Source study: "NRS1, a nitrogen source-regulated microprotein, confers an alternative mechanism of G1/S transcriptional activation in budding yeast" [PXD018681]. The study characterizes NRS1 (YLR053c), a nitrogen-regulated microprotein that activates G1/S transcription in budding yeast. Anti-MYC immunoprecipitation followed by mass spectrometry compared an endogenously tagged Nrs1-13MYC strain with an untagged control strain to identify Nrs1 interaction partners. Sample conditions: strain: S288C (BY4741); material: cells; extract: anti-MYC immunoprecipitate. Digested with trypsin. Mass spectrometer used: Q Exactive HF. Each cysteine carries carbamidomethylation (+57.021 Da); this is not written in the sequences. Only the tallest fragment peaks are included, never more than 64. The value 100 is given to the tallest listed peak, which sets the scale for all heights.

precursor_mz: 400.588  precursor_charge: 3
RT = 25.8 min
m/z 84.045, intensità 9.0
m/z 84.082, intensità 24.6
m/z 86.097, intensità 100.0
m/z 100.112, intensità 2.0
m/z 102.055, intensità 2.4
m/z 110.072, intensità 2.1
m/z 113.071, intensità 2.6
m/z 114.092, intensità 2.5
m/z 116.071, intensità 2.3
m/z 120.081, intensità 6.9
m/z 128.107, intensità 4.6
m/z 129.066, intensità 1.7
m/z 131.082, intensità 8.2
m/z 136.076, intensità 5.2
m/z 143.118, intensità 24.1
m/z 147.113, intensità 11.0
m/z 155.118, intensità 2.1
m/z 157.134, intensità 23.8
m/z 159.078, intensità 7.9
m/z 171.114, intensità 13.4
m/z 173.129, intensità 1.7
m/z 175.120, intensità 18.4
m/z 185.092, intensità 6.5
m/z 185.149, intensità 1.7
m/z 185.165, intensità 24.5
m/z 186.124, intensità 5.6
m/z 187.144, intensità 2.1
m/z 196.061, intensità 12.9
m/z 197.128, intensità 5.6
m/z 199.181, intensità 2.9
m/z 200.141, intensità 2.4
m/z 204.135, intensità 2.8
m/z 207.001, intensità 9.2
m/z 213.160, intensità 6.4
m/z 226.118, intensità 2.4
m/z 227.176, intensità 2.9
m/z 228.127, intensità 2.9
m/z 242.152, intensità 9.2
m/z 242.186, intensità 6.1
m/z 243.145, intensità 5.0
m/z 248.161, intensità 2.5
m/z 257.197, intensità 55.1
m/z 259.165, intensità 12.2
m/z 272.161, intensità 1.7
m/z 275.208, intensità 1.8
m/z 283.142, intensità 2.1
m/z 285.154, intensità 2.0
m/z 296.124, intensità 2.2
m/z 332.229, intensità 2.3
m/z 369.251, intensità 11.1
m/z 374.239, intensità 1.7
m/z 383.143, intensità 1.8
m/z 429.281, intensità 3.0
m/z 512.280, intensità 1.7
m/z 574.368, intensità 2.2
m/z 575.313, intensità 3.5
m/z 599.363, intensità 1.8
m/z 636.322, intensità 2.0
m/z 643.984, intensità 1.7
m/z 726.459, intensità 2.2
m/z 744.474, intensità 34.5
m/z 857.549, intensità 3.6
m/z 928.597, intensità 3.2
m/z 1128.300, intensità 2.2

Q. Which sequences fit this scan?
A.
1) TGIAIGLNKGKK, 99%

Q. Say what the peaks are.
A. 84.082 is immonium K-NH3, 86.097 is immonium L/I, 131.082 is a2, 147.113 is y1, 159.078 is b2, 242.152 is int GIA, 257.197 is y2-H2O, 272.161 is b3, 275.208 is y2, 285.154 is int GLN, 332.229 is y3, 429.281 is y8 2+, 574.368 is y5, 744.474 is y7, 857.549 is y8, 928.597 is y9

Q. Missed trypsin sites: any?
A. 2; cleavage was missed after K9 and K11.

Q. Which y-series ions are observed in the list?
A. y1, y2, y3, y5, y7, y8 and y9.

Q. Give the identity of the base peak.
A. That peak, m/z 86.097, is immonium L/I: the immonium ion of leucine or isoleucine.

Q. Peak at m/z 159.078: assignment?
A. What appears at m/z 159.078 is b2, namely the first 2 residues (TG), charge 1+.